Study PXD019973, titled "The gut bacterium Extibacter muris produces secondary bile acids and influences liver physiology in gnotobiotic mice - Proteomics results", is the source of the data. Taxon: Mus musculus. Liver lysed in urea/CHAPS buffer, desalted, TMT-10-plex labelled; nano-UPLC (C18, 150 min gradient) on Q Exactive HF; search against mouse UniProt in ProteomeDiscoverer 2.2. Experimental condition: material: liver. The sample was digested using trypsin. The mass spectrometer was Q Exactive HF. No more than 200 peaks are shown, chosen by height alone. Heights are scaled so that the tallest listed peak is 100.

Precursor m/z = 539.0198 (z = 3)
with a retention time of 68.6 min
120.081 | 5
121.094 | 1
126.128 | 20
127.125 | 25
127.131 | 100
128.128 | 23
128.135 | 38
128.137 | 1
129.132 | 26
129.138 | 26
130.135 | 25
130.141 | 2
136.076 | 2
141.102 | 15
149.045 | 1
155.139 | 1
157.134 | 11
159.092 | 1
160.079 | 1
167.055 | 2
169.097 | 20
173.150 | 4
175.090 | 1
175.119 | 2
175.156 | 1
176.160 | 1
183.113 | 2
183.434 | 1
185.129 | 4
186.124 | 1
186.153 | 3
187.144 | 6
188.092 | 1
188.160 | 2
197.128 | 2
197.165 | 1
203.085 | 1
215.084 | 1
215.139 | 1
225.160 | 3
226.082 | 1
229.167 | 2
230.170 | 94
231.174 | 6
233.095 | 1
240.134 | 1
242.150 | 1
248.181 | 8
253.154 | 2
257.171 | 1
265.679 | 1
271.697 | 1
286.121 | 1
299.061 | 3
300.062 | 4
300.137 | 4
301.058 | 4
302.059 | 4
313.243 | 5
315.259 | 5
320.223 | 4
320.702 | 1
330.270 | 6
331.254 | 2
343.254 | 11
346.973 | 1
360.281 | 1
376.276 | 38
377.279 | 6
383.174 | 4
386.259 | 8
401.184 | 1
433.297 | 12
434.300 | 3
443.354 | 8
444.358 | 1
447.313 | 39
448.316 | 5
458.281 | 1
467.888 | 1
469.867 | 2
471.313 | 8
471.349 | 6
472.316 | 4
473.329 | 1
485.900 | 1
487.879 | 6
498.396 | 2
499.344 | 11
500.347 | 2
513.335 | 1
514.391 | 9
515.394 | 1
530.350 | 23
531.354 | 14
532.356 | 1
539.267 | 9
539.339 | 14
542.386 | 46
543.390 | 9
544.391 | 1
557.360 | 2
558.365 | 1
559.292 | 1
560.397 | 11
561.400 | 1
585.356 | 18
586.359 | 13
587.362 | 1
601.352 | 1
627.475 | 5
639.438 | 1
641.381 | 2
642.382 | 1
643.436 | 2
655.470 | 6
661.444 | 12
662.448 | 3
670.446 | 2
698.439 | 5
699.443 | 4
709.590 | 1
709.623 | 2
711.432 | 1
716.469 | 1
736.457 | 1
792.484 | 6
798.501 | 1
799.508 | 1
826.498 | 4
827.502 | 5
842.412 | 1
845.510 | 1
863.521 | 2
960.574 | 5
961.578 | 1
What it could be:
- ALK(+229.16)IPAMTIAK(+229.16) [high]
Modified residues: a TMT 6/10/11-plex tag on K3 and a TMT 6/10/11-plex tag on K11; Formula: C69[13C]8H137N15[15N]2O17S; Monoisotopic mass: 1614.0308 Da; Precursor mass error: +4.2 ppm; Explained intensity: 63%; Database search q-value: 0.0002; Protein's organism: Mus musculus
Assigned peaks: tag reporter = 126.128, tag reporter = 127.125, tag reporter = 127.131, tag reporter = 128.128, tag reporter = 128.135, tag reporter = 128.137, tag reporter = 129.132, tag reporter = 129.138, tag reporter = 130.135, tag reporter = 130.141, a2 = 157.134, b2 = 185.129, tag ion = 230.170, tag ion isotope = 231.174, b3 2+ = 271.697, int(PAM) = 300.137, y1 = 376.276, y1 isotope = 377.279, int(PAMT) = 401.184, y2 = 447.313, y2 isotope = 448.316, a3 = 514.391, a3 isotope = 515.394, b3 = 542.386, b3 isotope = 543.390, b3 2nd isotope = 544.391, y3 = 560.397, y3 isotope = 561.400, a4 = 627.475, int(K(+229.16)IPA) = 639.438, y4-H2O = 643.436, b4 = 655.470, y4 = 661.444, y4 isotope = 662.448, y5 = 792.484, y6-H2O = 845.510, y6 = 863.521, y7 = 960.574, y7 isotope = 961.578